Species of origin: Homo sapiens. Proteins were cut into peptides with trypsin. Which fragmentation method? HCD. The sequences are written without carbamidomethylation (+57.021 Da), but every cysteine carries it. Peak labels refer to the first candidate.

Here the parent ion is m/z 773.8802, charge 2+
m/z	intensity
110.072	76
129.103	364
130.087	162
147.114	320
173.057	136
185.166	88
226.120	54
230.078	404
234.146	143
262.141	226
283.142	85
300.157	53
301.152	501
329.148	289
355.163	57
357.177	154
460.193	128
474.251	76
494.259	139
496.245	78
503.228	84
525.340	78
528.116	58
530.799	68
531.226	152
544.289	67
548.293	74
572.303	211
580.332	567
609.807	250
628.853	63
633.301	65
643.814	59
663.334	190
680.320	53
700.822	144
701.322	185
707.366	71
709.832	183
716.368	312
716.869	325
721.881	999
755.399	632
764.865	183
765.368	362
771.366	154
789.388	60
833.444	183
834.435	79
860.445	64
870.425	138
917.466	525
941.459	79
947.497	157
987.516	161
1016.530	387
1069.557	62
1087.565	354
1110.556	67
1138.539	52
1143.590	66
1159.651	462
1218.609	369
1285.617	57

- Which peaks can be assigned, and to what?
  110.072 immonium H, 129.103 y1-H2O, 130.087 y1-NH3, 147.114 y1, 173.057 b2, 230.078 b3, 262.141 y2, 301.152 a4, 329.148 b4, 460.193 b5, 496.245 y4, 503.228 a6, 531.226 b6, 544.289 y10++, 609.807 y11++, 633.301 y5, 700.822 b14++, 701.322 b14++ isotope, 707.366 y14-H2O++, 716.368 y14++, 716.869 y14++ isotope, 764.865 prec-H2O++, 765.368 prec-NH3++, 789.388 y6, 860.445 y7, 917.466 y8, 1016.530 y9, 1069.557 y10-H2O, 1087.565 y10, 1110.556 a12, 1138.539 b12, 1218.609 y11, 1285.617 b13

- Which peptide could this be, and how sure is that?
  {"N(deam)GGVMAVGARHSFDK": "99%"}

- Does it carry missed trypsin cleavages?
  missed=1; after R10.